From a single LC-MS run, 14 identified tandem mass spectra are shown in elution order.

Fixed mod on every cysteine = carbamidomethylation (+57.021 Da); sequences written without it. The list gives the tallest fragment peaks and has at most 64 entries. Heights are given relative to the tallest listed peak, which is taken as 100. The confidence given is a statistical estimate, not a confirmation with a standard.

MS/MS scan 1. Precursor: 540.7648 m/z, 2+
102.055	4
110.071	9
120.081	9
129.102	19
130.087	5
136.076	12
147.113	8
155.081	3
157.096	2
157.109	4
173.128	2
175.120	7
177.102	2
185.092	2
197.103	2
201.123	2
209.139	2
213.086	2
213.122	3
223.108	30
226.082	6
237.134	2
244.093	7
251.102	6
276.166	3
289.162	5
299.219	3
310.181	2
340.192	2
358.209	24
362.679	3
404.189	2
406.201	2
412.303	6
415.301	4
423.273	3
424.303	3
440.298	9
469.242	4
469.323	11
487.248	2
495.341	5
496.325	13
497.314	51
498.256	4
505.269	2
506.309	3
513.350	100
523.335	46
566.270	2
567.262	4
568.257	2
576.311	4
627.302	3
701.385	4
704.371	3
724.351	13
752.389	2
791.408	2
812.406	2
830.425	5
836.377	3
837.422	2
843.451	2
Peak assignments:
  129.102 y1-H2O
  724.351 y6
  136.076 Y immonium
  147.113 y1
  244.093 b2
  226.082 b2-H2O
  130.087 y1-NH3
  102.055 a1
  498.256 y4
  362.679 y6++
  627.302 y5
Suggested sequence: ENLPESTYK
Match probability: 90%
Other contenders: none
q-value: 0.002
From protein: 26S proteasome non-ATPase regulatory subunit 8 (DPMN_094849, A0A9D4R311)

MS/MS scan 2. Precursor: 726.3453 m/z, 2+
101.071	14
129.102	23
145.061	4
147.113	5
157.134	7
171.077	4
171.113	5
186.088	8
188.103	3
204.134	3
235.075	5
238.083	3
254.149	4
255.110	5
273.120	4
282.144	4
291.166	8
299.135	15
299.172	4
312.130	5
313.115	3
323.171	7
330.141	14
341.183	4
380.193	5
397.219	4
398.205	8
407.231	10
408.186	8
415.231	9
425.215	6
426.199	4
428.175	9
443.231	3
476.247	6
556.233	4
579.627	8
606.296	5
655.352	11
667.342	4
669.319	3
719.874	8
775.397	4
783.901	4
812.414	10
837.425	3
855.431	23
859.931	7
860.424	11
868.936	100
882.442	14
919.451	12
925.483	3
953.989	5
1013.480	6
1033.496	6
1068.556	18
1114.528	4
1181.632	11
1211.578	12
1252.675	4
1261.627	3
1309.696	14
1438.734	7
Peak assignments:
  129.102 y1-H2O
  101.071 Q immonium
  919.451 y8
  407.231 y3
  157.134 a2
  1033.496 y9
  147.113 y1
  254.149 b3-H2O
Suggested sequence: AISM(ox)NPDTAQPYK
Match probability: 90%
Other contenders: none
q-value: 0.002
From protein: STI1 domain-containing protein (DPMN_115484, A0A9D4QSI4)

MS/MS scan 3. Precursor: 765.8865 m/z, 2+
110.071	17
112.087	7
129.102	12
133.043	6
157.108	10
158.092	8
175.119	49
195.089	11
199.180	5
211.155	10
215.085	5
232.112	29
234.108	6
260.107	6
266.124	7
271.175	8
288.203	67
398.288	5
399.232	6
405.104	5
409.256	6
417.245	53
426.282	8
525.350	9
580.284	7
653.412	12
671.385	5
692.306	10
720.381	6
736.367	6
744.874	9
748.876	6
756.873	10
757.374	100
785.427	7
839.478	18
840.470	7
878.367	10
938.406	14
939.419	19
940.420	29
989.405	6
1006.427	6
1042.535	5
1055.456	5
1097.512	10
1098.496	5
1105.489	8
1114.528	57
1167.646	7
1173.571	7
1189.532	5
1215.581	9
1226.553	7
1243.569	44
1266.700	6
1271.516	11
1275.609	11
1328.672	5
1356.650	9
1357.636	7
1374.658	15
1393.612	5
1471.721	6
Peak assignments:
  757.374 precursor-NH3++
  288.203 y2
  1114.528 b10
  417.245 y3
  175.119 y1
  1243.569 b11
  839.478 b8
  1374.658 y12
  653.412 b6
  1275.609 y11
  1097.512 b10-NH3
  692.306 y5
  157.108 y1-H2O
  878.367 y7
  756.873 precursor-H2O++
  1215.581 a11
  525.350 b5
  1356.650 b12
  1105.489 y9
  158.092 y1-NH3
  271.175 y2-NH3
  426.282 b4
  1357.636 y12-NH3
  1226.553 b11-NH3
  112.087 R-NH3 immonium
  409.256 b4-NH3
  1006.427 y8
  133.043 C(cam) immonium
  989.405 y8-NH3
  399.232 y3-H2O
  398.288 a4
  405.104 internal ECD
Suggested sequence: RVAVVQGECDELR
Match probability: 99%
Other contenders: none
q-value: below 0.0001

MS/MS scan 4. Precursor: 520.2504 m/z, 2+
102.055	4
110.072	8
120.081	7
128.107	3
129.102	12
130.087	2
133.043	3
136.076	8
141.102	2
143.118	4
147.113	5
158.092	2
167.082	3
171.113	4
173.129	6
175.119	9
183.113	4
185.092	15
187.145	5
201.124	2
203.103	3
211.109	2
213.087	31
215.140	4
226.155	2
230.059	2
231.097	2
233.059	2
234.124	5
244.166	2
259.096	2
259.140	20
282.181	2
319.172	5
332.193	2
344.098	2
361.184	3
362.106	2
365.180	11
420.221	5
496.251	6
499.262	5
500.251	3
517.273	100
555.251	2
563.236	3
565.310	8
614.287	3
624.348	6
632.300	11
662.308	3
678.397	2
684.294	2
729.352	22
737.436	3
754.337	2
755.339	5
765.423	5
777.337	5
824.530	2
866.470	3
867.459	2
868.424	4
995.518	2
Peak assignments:
  175.119 y1
  136.076 Y immonium
  565.310 y4
  765.423 y6
  133.043 a1
  362.106 b3
  678.397 y5
  344.098 b3-H2O
  158.092 y1-NH3
Suggested sequence: CNSIYLNR
Match probability: 90%
Other contenders: none
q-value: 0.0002

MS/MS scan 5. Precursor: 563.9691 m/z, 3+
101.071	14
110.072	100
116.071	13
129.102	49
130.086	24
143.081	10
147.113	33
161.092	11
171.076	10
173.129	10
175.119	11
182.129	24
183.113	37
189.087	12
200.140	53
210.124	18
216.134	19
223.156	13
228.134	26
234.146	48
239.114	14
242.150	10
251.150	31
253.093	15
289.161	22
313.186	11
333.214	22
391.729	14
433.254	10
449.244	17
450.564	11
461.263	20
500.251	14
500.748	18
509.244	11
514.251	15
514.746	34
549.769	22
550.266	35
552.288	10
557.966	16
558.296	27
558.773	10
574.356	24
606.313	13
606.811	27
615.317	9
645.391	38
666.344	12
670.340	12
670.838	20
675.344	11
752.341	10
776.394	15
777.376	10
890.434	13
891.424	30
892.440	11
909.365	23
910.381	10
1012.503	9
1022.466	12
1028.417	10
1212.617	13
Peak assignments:
  110.072 H immonium
  200.140 a2
  129.102 y1-H2O
  234.146 y2
  645.391 y6
  550.266 b10-NH3++
  514.746 b9-NH3++
  147.113 y1
  251.150 internal LH
  891.424 b8-NH3
  558.296 precursor-NH3+++
  606.811 y11++
  228.134 b2
  130.086 y1-NH3
  574.356 y5
  549.769 b10-H2O++
  333.214 y3
  670.838 b12-NH3++
  216.134 y2-H2O
  210.124 b2-H2O
  449.244 y8++
  557.966 precursor-H2O+++
  514.251 b9-H2O++
  253.093 internal DH
  776.394 b7-NH3
  239.114 internal HT
  101.071 a1
  391.729 y7++
  890.434 b8-H2O
  223.156 internal LH-CO
  1212.617 y11
  606.313 b11-H2O++
  666.344 y12-H2O++
  670.340 b12-H2O++
  313.186 internal AIQ
  675.344 y12++
  450.564 y12+++
  558.773 b10++
  242.150 internal IQ
  615.317 b11++
  1012.503 y9
Suggested sequence: QVLHTVDDHAIQVSK
Match probability: 99%
Other contenders: none
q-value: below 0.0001
From protein: Transglutaminase-like domain-containing protein (DPMN_165243, A0A9D4EVQ6)

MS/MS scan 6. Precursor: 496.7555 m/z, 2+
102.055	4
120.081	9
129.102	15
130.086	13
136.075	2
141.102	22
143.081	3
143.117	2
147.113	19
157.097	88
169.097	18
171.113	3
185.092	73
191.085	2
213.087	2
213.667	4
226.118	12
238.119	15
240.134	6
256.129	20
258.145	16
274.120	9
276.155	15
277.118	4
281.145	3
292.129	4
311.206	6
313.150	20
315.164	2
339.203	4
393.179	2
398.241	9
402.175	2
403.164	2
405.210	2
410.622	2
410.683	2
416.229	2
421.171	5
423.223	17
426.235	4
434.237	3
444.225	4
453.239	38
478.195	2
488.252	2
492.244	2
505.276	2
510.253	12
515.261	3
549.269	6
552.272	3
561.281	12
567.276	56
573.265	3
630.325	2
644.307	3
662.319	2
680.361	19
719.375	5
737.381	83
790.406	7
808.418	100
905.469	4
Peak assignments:
  808.418 y8
  157.097 a2
  737.381 y7
  185.092 b2
  567.276 y5
  453.239 y9++
  141.102 internal PA-CO
  313.150 b4
  256.129 b3
  147.113 y1
  680.361 y6
  169.097 internal PA
  423.223 y3
  258.145 y2-H2O
  129.102 y1-H2O
  276.155 y2
  238.119 b3-H2O
  130.086 y1-NH3
  510.253 y4
  226.118 internal PAG
  398.241 a5
  120.081 F immonium
  274.120 internal GSF-H2O
  790.406 y8-H2O
  549.269 y5-H2O
  719.375 y7-H2O
  421.171 internal GSFE
  277.118 internal FE
  426.235 b5
  905.469 y9
  339.203 internal PAGI
  102.055 E immonium
  292.129 internal GSF
  552.272 b7-H2O
  171.113 internal GI
  492.244 y4-H2O
  315.164 internal GIGS
  405.210 y3-H2O
  143.117 internal GI-CO
Suggested sequence: SPAGIGSFEK
Match probability: 99%
Other contenders: none
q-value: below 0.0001
From protein: Small ribosomal subunit protein eS19 (DPMN_076934, A0A9D3YP01)

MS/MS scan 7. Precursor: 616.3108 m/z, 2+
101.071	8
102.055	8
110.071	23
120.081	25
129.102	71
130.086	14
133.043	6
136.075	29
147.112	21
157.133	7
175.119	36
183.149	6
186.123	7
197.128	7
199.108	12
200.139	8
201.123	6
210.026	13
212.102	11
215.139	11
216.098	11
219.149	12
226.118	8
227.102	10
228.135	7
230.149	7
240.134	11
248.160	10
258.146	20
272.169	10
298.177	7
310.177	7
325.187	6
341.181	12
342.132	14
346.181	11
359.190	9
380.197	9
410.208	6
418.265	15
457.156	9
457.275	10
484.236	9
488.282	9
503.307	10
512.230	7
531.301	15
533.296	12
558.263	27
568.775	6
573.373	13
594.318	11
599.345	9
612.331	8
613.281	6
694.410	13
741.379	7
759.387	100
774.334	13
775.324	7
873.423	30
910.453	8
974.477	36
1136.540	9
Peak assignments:
  759.387 y7
  129.102 y1-H2O
  974.477 y9
  873.423 y8
  147.112 y1
  258.146 b3
  418.265 y4
  342.132 internal PED
  130.086 y1-NH3
  533.296 y5
  341.181 b4-H2O
  240.134 b3-H2O
  248.160 y2
  359.190 b4
  380.197 y7++
  102.055 E immonium
  230.149 a3
  741.379 y7-H2O
  613.281 internal PEDGLT
Suggested sequence: SGITNPEDGLTK
Match probability: 99%
Other contenders: none
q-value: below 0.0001
From protein: SH3 domain-containing protein (DPMN_053680, A0A9D4HP23)

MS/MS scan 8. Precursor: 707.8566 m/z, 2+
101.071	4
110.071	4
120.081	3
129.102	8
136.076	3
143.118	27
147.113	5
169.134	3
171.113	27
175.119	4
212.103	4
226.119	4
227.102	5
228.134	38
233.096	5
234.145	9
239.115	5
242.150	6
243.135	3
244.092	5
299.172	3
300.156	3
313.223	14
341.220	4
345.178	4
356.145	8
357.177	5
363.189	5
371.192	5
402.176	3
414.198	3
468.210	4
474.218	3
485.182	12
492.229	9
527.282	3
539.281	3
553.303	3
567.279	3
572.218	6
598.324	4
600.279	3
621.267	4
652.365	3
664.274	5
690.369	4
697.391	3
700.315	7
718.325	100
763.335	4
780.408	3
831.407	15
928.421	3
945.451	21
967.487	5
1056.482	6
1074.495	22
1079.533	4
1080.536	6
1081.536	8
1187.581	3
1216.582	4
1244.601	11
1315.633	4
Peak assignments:
  718.325 y6
  228.134 b3
  143.118 a2
  171.113 b2
  1074.495 y9
  945.451 y8
  831.407 y7
  313.223 a4
  1244.601 y11
  492.229 y4
  234.145 y2
  129.102 y1-H2O
  356.145 internal PEE
  700.315 y6-H2O
  572.218 internal PEEES
  1056.482 y9-H2O
  242.150 internal AGL
  371.192 internal AGLE
  363.189 y3
  227.102 internal PE
  244.092 internal EN
  147.113 y1
  357.177 internal LEN
  345.178 y3-H2O
  621.267 y5
  341.220 b4
  1315.633 y12
  300.156 internal GLE
  567.279 b6-NH3
  697.391 b7
  474.218 y4-H2O
  414.198 internal GLEN
  928.421 y8-NH3
  243.135 internal LE
  1187.581 y10
Suggested sequence: VAGLENLPEEESK
Match probability: 99%
Other contenders: none
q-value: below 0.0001
From protein: NADH dehydrogenase [ubiquinone] 1 alpha subcomplex subunit 1 (DPMN_135471, A0A9D4JFU0)

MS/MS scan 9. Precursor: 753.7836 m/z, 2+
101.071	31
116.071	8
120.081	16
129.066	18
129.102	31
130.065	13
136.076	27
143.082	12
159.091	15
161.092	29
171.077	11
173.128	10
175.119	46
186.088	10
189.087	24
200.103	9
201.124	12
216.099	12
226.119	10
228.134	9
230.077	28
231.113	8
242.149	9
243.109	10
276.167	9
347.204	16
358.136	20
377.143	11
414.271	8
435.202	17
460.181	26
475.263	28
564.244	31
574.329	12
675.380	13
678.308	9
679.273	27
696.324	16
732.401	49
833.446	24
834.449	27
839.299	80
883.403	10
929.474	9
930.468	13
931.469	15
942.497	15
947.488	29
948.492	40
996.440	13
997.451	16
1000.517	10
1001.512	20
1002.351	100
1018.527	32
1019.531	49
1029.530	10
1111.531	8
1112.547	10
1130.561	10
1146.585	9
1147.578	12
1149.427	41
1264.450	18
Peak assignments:
  1002.351 y7
  839.299 y6
  175.119 y1
  1149.427 y8
  564.244 y4
  101.071 a2
  679.273 y5
  136.076 Y immonium
  358.136 b4
  1264.450 y9
  129.066 b2
  435.202 y3
  120.081 F immonium
  377.143 internal NDF
  243.109 b3
Suggested sequence: GANDFYCDEMER
Match probability: 99%
Other contenders: none
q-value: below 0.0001
From protein: T-complex protein 1 subunit alpha (DPMN_102628, A0A9D4LJC9)
Probable second peptide in the scan: TSTDKYWNLQANTGTVQATR/3 at m/z 752.37, with b2 189.087, y2 276.167, y3 347.204, y4 475.263, y5 574.329, y6 675.380, b6 696.324, y7 732.401, y8 833.446, y9 947.488, b8 996.440, y10 1018.527, y11 1146.585

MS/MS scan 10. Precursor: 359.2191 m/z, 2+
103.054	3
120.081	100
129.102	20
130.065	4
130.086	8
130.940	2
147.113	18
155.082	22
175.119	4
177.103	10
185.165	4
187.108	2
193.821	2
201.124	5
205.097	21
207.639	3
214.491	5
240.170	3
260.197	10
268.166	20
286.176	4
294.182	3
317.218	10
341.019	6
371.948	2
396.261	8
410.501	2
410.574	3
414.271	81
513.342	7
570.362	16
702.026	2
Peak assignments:
  120.081 F immonium
  414.271 y4
  155.082 internal PG
  205.097 b2
  129.102 y1-H2O
  268.166 internal PGL
  147.113 y1
  570.362 y6
  177.103 a2
  317.218 y3
  260.197 y2
  130.086 y1-NH3
  396.261 y4-H2O
  513.342 y5
  207.639 y4++
Suggested sequence: FGVPGLK
Match probability: 99%
Other contenders: none
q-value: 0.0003
From protein: 4-hydroxy-2-oxoglutarate aldolase, mitochondrial (DPMN_167859, A0A9D4F269)

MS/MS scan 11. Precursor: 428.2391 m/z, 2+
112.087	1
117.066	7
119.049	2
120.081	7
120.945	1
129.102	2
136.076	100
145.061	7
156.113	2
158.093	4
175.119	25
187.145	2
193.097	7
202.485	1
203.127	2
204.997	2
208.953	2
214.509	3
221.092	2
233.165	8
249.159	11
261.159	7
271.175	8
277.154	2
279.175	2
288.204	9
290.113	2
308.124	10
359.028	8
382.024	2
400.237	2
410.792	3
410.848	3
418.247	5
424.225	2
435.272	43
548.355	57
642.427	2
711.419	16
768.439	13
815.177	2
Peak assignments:
  136.076 Y immonium
  548.355 y4
  435.272 y3
  175.119 y1
  711.419 y5
  768.439 y6
  249.159 internal YL-CO
  308.124 b3
  288.204 y2
  233.165 internal LF-CO
  271.175 y2-NH3
  117.066 a2
  145.061 b2
  261.159 internal LF
  193.097 internal GY-CO
  120.081 F immonium
  418.247 y3-NH3
  158.093 y1-NH3
  290.113 b3-H2O
  221.092 internal GY
  277.154 internal YL
  424.225 internal YLF
  112.087 R-NH3 immonium
Suggested sequence: SGYLFLR
Match probability: 98%
Other contenders: none
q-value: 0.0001

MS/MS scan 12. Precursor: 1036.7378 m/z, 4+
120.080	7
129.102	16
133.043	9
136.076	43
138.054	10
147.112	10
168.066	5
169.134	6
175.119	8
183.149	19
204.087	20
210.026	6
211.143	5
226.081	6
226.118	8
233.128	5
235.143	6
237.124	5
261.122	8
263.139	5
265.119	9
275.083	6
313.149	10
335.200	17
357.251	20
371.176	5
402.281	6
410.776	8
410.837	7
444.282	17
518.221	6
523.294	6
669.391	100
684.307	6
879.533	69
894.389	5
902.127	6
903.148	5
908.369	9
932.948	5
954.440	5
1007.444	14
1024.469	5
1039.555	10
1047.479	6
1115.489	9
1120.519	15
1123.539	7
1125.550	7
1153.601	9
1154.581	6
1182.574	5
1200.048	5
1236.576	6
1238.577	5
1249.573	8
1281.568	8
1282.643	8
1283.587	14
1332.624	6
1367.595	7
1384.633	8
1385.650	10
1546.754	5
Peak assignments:
  669.391 y6
  879.533 y8
  136.076 Y immonium
  357.251 y3
  183.149 internal PI-CO
  444.282 y4
  335.200 y6++
  129.102 y1-H2O
  1120.519 b10
  1283.587 b11
  1007.444 b9
  1039.555 y9
  313.149 internal PNT
  147.112 y1
  133.043 C(cam) immonium
  908.369 b8
  265.119 b5++
  1153.601 y10
  226.118 internal PQ
  1282.643 y11
  261.122 internal PY
  1384.633 b12
  1367.595 b12-NH3
  684.307 b12-NH3++
  518.221 internal PYEQ
  211.143 internal PI
  1546.754 y13
  371.176 internal CPI
  233.128 internal PY-CO
Suggested sequence: NNKDGTYDVLYTPYEQGPNTIDVTYENCPIPQSPIK
Match probability: 90%
Other contenders: none
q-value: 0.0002
From protein: Uncharacterized protein (DPMN_118122, A0A9D4JN80)

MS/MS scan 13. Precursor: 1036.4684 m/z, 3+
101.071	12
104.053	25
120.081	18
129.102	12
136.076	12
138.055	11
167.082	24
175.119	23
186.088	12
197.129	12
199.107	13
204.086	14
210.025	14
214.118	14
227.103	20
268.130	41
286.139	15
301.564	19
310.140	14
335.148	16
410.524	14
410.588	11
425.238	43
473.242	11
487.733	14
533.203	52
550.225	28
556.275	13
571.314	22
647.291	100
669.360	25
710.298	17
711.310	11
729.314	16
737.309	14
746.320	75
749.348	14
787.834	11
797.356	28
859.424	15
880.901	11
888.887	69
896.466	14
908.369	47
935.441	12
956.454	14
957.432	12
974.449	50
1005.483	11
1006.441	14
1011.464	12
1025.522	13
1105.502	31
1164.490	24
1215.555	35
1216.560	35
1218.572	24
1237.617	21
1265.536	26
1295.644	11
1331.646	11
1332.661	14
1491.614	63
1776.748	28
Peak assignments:
  647.291 y5
  746.320 y12++
  888.887 y15++
  1491.614 y12
  533.203 b5-NH3
  974.449 b9
  908.369 y7
  425.238 internal PVLD
  268.130 internal PST-H2O
  1105.502 b10
  550.225 b5
  1776.748 y15
  1265.536 y10
  669.360 internal PVLDML
  104.053 M immonium
  1164.490 y9
  1218.572 b11
  175.119 y1
  227.103 internal PE
  335.148 y2
  729.314 b7-NH3
  859.424 b8
  286.139 internal PST
  737.309 y12-H2O++
  956.454 b9-H2O
  199.107 internal TP
  556.275 internal PVLDM
  101.071 a1
  186.088 b2
  197.129 internal PV
  957.432 b9-NH3
  136.076 Y immonium
  473.242 internal LDML
  787.834 y13-H2O++
  1331.646 b12
Suggested sequence: QGSNYPVLDMLLPSTPETQQCTPNTCR
Match probability: 90%
Other contenders: none
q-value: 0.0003
From protein: Vitellogenin domain-containing protein (DPMN_026668, A0A9D4LTV2)

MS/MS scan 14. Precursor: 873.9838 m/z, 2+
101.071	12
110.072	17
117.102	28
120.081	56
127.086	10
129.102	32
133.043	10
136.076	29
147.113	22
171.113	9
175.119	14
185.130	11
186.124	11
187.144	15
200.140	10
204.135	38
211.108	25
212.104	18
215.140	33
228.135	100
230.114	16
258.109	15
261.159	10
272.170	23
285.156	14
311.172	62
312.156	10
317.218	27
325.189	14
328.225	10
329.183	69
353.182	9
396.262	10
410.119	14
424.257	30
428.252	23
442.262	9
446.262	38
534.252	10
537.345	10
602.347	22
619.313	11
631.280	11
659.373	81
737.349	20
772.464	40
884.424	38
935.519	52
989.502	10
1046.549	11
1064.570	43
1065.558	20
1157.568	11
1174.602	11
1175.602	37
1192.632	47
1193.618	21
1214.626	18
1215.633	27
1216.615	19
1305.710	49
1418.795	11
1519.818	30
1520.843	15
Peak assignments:
  228.135 b2
  659.373 y7
  329.183 b3
  311.172 b3-H2O
  935.519 y9
  1305.710 y12
  1192.632 y11
  1064.570 y10
  772.464 y8
  204.135 y2
  446.262 y4
  1175.602 y11-NH3
  215.140 internal TL
  129.102 y1-H2O
  424.257 b4-H2O
  1519.818 y14
  136.076 Y immonium
  317.218 y3
  211.108 b2-NH3
  428.252 y4-H2O
  147.113 y1
  602.347 y6
  212.104 internal QT-H2O
  230.114 internal QT
  187.144 internal TL-CO
  258.109 internal QE
  101.071 Q immonium
  1174.602 y11-H2O
  1418.795 y13
  186.124 y2-H2O
  1046.549 y10-H2O
  200.140 a2
  312.156 b3-NH3
  328.225 internal TLL
  537.345 b5-H2O
  442.262 b4
  171.113 internal LG
Suggested sequence: VQTLLQEYLGGVELGK
Match probability: 99%
Other contenders: none
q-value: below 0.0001
From protein: Hypoxia up-regulated protein 1 (DPMN_127647, A0A9D4GY04)

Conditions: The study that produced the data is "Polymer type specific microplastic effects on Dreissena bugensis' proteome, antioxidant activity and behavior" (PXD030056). The sample analysed here came from Dreissena rostriformis bugensis. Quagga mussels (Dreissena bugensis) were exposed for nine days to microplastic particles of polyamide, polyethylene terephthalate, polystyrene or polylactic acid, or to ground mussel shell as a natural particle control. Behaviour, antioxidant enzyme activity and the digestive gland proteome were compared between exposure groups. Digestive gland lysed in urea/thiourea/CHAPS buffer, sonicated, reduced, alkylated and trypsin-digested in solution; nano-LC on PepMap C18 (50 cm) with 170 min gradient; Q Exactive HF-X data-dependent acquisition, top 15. Sample details: material: digestive gland. Protein digestion was performed with trypsin. Data acquired on Q Exactive HF-X.